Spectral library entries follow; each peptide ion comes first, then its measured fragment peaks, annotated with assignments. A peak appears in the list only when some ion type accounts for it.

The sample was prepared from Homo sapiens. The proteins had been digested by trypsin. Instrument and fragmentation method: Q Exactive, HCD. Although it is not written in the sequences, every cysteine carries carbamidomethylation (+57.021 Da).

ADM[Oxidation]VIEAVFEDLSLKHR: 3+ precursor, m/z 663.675
120.081 : 209 <F immonium>
159.076 : 70 <a2>
175.119 : 285 <y1>
185.165 : 99 <int. VI-CO>
187.071 : 103 <b2>
201.087 : 173 <int. EA>
213.160 : 80 <int. VI>
215.139 : 87 <int. IE-CO>
219.116 : 256 <int. M[Oxidation]V-CO>
243.134 : 234 <int. IE>
247.111 : 130 <int. M[Oxidation]V>
263.069 : 282 <int. DM[Oxidation]>
270.108 : 107 <b3-CH4SO>
277.118 : 63 <int. FE>
300.155 : 142 <int. EAV>
312.177 : 358 <y2>
314.171 : 342 <int. IEA>
316.096 : 70 <b3-H2O>
334.106 : 999 <b3>
342.202 : 68 <int. VIE>
360.195 : 89 <int. M[Oxidation]VI>
362.137 : 105 <int. DM[Oxidation]V>
377.240 : 95 <y6²⁺>
392.145 : 108 <int. FED>
405.180 : 172 <a4>
413.239 : 188 <int. VIEA>
433.175 : 284 <b4>
434.753 : 71 <y7²⁺>
440.272 : 230 <y3>
447.224 : 55 <int. EAVF>
482.261 : 59 <b5-CH4SO>
499.274 : 72 <y8²⁺>
553.356 : 152 <y4>
572.808 : 398 <y9²⁺>
622.341 : 278 <y10²⁺>
640.388 : 447 <y5>
642.341 : 137 <precursor-CH4SO³⁺>
657.860 : 431 <y11²⁺>
713.376 : 223 <y12-H2O²⁺>
722.381 : 641 <y12²⁺>
753.472 : 328 <y6>
778.923 : 814 <y13²⁺>
781.407 : 64 <b8-CH4SO>
828.458 : 311 <y14²⁺>
868.499 : 438 <y7>
997.540 : 528 <y8>
1144.608 : 961 <y9>
1243.678 : 195 <y10>
1314.714 : 173 <y11>
1443.757 : 99 <y12>
Probability: 99%

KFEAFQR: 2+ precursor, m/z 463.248
101.107 : 29 <a1>
102.055 : 69 <E immonium>
120.081 : 125 <F immonium>
158.092 : 26 <y1-NH3>
175.119 : 188 <y1>
258.159 : 53 <b2-H2O>
259.144 : 59 <b2-NH3>
276.170 : 21 <b2>
286.151 : 33 <y2-NH3>
303.176 : 22 <y2>
348.154 : 56 <int. FEA>
387.202 : 19 <b3-H2O>
450.245 : 51 <y3>
454.732 : 81 <precursor-NH3²⁺>
521.281 : 319 <y4>
632.312 : 54 <y5-H2O>
650.323 : 730 <y5>
797.391 : 999 <y6>
Probability: 99%

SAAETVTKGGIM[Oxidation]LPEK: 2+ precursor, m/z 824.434
129.102 : 360 <y1-H2O>
130.086 : 117 <y1-NH3>
131.081 : 77 <a2>
147.113 : 270 <y1>
159.076 : 227 <b2>
201.087 : 189 <int. AE>
227.102 : 161 <int. PE>
230.113 : 262 <b3>
230.150 : 87 <int. TK>
258.145 : 87 <y2-H2O>
284.124 : 101 <int. AET-H2O>
302.135 : 131 <int. AET>
341.146 : 74 <b4-H2O>
355.198 : 108 <y3-H2O>
359.155 : 204 <b4>
373.208 : 999 <y3>
442.194 : 303 <b5-H2O>
460.204 : 234 <b5>
486.291 : 156 <y4>
541.260 : 230 <b6-H2O>
545.303 : 86 <y10²⁺>
633.328 : 142 <y5>
642.309 : 97 <b7-H2O>
645.358 : 283 <y12²⁺>
660.320 : 117 <b7>
709.881 : 108 <y13²⁺>
745.400 : 128 <y14²⁺>
792.434 : 809 <precursor-CH4SO²⁺>
796.456 : 227 <y8-CH4SO>
803.437 : 89 <y7>
815.431 : 212 <precursor-H2O²⁺>
860.452 : 744 <y8>
924.556 : 163 <y9-CH4SO>
988.548 : 360 <y9>
1015.540 : 97 <b11>
1025.597 : 324 <y10-CH4SO>
1089.596 : 744 <y10>
1124.672 : 122 <y11-CH4SO>
1188.664 : 190 <y11>
1225.720 : 102 <y12-CH4SO>
1289.708 : 245 <y12>
Probability: 99%

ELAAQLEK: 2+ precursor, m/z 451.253
101.071 : 157 <Q immonium>
102.055 : 107 <a1>
115.087 : 138 <int. AA-CO>
129.102 : 252 <y1-H2O>
130.086 : 198 <y1-NH3>
143.081 : 156 <int. AA>
147.112 : 360 <y1>
200.103 : 185 <int. AQ>
214.154 : 33 <int. QL-CO>
215.139 : 829 <a2>
225.123 : 163 <b2-H2O>
242.150 : 46 <int. QL>
243.133 : 155 <b2>
258.144 : 237 <y2-H2O>
271.139 : 292 <int. AAQ>
276.155 : 254 <y2>
296.160 : 303 <b3-H2O>
313.186 : 78 <int. AQL>
314.171 : 34 <b3>
353.181 : 29 <int. QLE-H2O>
367.197 : 87 <b4-H2O>
371.192 : 67 <int. QLE>
384.223 : 143 <int. LAAQ>
389.238 : 385 <y3>
442.228 : 41 <int. AQLE>
495.254 : 38 <b5-H2O>
499.286 : 170 <y4-H2O>
500.269 : 287 <y4-NH3>
513.266 : 51 <b5>
517.297 : 317 <y4>
588.333 : 676 <y5>
641.357 : 30 <y6-H2O>
642.343 : 40 <y6-NH3>
659.370 : 999 <y6>
772.454 : 43 <y7>
Probability: 99%

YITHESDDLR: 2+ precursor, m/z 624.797
110.071 : 374 <H immonium>
136.076 : 362 <Y immonium>
175.119 : 242 <y1>
197.128 : 40 <int. IT-H2O>
211.118 : 46 <int. TH-CO>
215.139 : 419 <int. IT>
239.114 : 224 <int. TH>
249.159 : 492 <a2>
267.109 : 44 <int. HE>
271.176 : 31 <y2-NH3>
277.154 : 181 <b2>
288.203 : 999 <y2>
368.156 : 46 <int. THE>
403.228 : 48 <y3>
436.197 : 291 <y7²⁺>
486.723 : 267 <y8²⁺>
543.264 : 40 <y9²⁺>
605.287 : 239 <y5>
616.306 : 383 <a5>
644.303 : 39 <b5>
731.339 : 35 <b6>
734.330 : 467 <y6>
871.388 : 322 <y7>
961.387 : 191 <b8>
972.436 : 609 <y8>
Probability: 99%

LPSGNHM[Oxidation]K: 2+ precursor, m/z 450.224
110.071 : 232 <H immonium>
129.102 : 433 <y1-H2O>
130.086 : 73 <y1-NH3>
147.112 : 137 <y1>
183.149 : 148 <a2>
211.144 : 101 <b2>
276.134 : 50 <y2-H2O>
294.147 : 98 <y2>
313.155 : 24 <y6-CH4SO²⁺>
345.155 : 72 <y6²⁺>
361.681 : 612 <y7-CH4SO²⁺>
384.677 : 89 <y7-H2O²⁺>
385.168 : 77 <y7-NH3²⁺>
393.680 : 999 <y7²⁺>
396.161 : 26 <int. SGNH>
431.207 : 55 <y3>
493.215 : 67 <int. PSGNH>
538.270 : 80 <y5-CH4SO>
602.269 : 127 <y5>
625.303 : 394 <y6-CH4SO>
640.248 : 25 <int. PSGNHM[Oxidation]>
671.291 : 67 <y6-H2O>
672.277 : 92 <y6-NH3>
689.301 : 536 <y6>
722.354 : 227 <y7-CH4SO>
786.353 : 226 <y7>
Probability: 99%